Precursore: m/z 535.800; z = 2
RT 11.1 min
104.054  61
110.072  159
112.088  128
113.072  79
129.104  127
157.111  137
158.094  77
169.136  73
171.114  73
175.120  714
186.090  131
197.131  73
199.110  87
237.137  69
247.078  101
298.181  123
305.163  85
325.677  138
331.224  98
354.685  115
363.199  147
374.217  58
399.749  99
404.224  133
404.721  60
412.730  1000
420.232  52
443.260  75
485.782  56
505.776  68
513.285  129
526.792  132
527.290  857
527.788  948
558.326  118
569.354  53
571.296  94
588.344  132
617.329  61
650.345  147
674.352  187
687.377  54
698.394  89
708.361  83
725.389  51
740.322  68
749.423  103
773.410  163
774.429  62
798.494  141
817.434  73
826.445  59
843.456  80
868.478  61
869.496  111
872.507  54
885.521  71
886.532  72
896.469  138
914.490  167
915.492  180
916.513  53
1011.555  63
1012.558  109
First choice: RAVGEHVFR
How sure: 95%
Mods: none
Elemental formula: C47H75N17O12
Bonds covered: 7 of 8
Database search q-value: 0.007
Order not fixed by the main ion series: V3-G4
Peak annotations: 527.788 (parent-NH3²⁺ isotope), 527.290 (parent-NH3²⁺), 175.120 (y1), 915.492 (y8 isotope), 914.490 (y8), 110.072 (imm(H)), 650.345 (b6), 896.469 (b8), 325.677 (b6²⁺), 157.111 (y1-H2O), 404.224 (y3-NH3), 526.792 (parent-H2O²⁺), 513.285 (b5), 112.088 (imm(R-NH3)), 558.326 (y4), 749.423 (b7), 305.163 (y2-NH3), 843.456 (y7), 158.094 (y1-NH3), 826.445 (y7-NH3), 687.377 (y5)

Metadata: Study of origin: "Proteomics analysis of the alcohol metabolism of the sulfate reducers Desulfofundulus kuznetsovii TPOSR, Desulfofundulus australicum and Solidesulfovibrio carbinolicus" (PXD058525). Sample details: material: cells; genotype: wild type; treatment: electron donor: methanol; dose: 20 mM; medium: sulfate basal medium with cobalt and vitamin B12; time: mid-exponential phase. Enzyme: trypsin. These are HCD spectra acquired on Orbitrap Exploris 480.